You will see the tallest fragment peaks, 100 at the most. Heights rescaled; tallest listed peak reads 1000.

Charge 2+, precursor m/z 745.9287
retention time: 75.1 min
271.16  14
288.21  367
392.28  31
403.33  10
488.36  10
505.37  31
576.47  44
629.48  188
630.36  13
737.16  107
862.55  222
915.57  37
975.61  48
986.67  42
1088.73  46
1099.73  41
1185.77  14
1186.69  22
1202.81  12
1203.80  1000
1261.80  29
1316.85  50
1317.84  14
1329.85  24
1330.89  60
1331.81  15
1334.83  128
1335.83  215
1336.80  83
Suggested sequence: (tmtpro)-SLAGNDILDIR
Match probability: 0.99
Other contenders: none found
Modified residues: a TMTpro tag on the N-terminus; Elemental formula: C58[13C]7H112N16[15N]2O21; Calculated mass: 1489.8425 Da; Share of listed intensity explained: 80%; Cleavages seen: 8 of 10; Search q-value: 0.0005; Precursor neutral mass: 1489.843 Da; Residues the ladder does not order: G4-D6
Interpreted peaks: 288.21: y2, 392.28: b1, 403.33: y3, 505.37: b2, 576.47: b3, 629.48: y5, 630.36: y5 iso1, 737.16: prec-H2O(2+), 862.55: b6, 915.57: y8, 975.61: b7, 986.67: y9, 1088.73: b8, 1099.73: y10, 1185.77: b9-H2O, 1186.69: b9-NH3, 1203.80: b9, 1316.85: b10, 1317.84: b10 iso1

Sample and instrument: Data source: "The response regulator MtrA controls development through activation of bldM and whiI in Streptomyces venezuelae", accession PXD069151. The sample was sourced from Streptomyces venezuelae. Experimental condition: strain: NRRL B-65442; material: mycelium from agar colonies; time: 5 days; mixed channels: wild type and mtrA deletion, each on MYM agar and R2YE agar; genome: NZ_CP018074.1. The sample was digested using trypsin. Mass spectrometer: Orbitrap Eclipse. Fragmentation method: CID. The fragment scans are low resolution (about ±0.5 m/z).